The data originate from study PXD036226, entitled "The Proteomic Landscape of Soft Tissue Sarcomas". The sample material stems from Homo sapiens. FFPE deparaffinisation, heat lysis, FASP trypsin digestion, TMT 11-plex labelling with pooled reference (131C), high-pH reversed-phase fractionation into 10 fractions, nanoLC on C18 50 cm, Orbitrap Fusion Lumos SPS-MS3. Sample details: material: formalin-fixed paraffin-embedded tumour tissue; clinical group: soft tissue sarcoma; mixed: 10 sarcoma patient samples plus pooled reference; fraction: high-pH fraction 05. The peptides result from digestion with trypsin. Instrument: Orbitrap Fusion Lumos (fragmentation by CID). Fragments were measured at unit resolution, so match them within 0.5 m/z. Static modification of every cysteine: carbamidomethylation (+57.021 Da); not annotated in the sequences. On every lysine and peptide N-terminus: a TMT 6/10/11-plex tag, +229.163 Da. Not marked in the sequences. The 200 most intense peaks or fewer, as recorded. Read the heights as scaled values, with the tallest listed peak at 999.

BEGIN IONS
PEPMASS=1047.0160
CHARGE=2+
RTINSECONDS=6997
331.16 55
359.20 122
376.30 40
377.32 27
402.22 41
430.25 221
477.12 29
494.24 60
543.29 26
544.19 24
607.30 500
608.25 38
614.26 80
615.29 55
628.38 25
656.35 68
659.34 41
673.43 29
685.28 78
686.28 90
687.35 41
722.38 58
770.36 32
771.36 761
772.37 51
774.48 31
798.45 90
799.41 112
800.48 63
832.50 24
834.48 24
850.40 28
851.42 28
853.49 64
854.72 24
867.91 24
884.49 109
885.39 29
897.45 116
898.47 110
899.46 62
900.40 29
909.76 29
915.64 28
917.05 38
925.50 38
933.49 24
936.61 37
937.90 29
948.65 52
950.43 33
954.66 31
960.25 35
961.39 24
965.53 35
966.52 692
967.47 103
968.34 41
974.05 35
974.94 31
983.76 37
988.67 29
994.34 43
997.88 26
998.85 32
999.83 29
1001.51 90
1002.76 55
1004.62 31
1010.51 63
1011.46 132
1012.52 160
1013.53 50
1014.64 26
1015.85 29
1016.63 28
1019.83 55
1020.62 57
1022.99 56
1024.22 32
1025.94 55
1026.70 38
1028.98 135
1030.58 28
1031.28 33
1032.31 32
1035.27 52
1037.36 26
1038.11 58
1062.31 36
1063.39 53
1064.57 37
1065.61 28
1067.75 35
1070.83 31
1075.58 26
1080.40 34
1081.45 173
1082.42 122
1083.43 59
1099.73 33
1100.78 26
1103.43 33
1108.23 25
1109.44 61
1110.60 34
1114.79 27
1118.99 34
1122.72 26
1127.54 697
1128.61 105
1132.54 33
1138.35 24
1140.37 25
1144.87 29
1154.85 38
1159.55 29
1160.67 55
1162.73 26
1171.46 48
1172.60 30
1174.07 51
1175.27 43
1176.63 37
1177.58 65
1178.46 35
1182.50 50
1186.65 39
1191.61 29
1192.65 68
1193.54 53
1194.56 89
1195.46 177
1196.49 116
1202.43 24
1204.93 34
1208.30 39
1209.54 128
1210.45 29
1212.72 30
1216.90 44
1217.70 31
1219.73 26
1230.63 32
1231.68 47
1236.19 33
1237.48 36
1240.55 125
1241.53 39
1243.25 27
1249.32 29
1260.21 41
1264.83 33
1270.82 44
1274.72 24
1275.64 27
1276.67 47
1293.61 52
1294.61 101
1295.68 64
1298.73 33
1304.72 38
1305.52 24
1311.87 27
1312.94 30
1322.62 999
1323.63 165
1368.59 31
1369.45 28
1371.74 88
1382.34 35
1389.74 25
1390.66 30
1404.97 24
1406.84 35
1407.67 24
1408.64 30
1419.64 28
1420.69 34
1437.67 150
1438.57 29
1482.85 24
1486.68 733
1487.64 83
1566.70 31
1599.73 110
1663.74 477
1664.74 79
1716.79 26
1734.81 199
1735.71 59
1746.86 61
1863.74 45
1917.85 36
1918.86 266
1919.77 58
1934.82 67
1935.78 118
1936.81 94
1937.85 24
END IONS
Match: EAPEDIQDLMDIFGDR
Est. probability: 99%
Modified residues: only the fixed ones
Molecular formula: C87[13C]4H142N21[15N]O32S
Mass error: +9.0 ppm
Share of listed intensity explained: 55%
Source protein: GTPase IMAP family member 4 (GIMAP4, Q9NUV9)
Residues: 170-185
Taxon: Homo sapiens
Precursor neutral mass: 2092.017 Da
Order not shown by the fragments: G14-D15
Peak annotations:
331.16 a1
359.20 b1
402.22 a2
430.25 b2
494.24 y4
607.30 y5
608.25 y5 13C
628.38 a4
656.35 b4
722.38 y6
771.36 b5
772.37 b5 13C
884.49 b6
885.39 b6 13C
966.52 y8
967.47 y8 13C
1012.52 b7
1013.53 b7 13C
1081.45 y9
1082.42 y9 13C
1127.54 b8
1128.61 b8 13C
1209.54 y10
1210.45 y10 13C
1240.55 b9
1241.53 b9 13C
1322.62 y11
1323.63 y11 13C
1371.74 b10
1419.64 y12-18
1437.67 y12
1438.57 y12 13C
1486.68 b11
1487.64 b11 13C
1566.70 y13
1599.73 b12
1663.74 y14
1664.74 y14 13C
1716.79 y15-18
1734.81 y15
1735.71 y15 13C
1746.86 b13
1918.86 b15
1919.77 b15 13C